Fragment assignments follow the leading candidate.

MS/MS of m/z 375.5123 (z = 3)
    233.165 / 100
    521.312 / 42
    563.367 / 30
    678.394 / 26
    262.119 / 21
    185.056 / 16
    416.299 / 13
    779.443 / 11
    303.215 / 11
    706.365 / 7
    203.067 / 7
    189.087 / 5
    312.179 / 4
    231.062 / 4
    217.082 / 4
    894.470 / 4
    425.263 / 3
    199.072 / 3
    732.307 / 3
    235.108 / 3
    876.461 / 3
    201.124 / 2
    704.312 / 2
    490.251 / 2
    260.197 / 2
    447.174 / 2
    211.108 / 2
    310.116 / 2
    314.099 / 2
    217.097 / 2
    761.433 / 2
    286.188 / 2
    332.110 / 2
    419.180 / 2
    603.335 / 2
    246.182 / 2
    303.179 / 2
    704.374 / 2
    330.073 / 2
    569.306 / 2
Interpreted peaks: 303.215 (y2+ +KR); 416.299 (y3+ +L); 563.367 (y4+ +F); 678.394 (y5+ +D); 779.443 (y6+ +T); 894.470 (y7+ +D); 231.062 (b2+ +DD); 286.188 (y2-NH3+); 761.433 (y6-H2O+); 876.461 (y7-H2O+); 203.067 (a2+); 314.099 (int. DDT-H2O); 332.110 (int. DDT)
Candidates:
  DDDTDFLKR [very high, 99%]
Mods: none; Error: +0.4 ppm; Intensity explained: 32%; Bond coverage: 6 of 8; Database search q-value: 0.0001; Species: Saccharomyces cerevisiae; Neutral mass: 1123.515 Da; Order taken from the database: K8-R9

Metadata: The sample is from Saccharomyces cerevisiae. Sample conditions: material: affinity pull-down eluate. Proteolysis was carried out with trypsin. Data were collected on Orbitrap Fusion Lumos. The software merged each recognised isotope cluster into one peak at charge 1.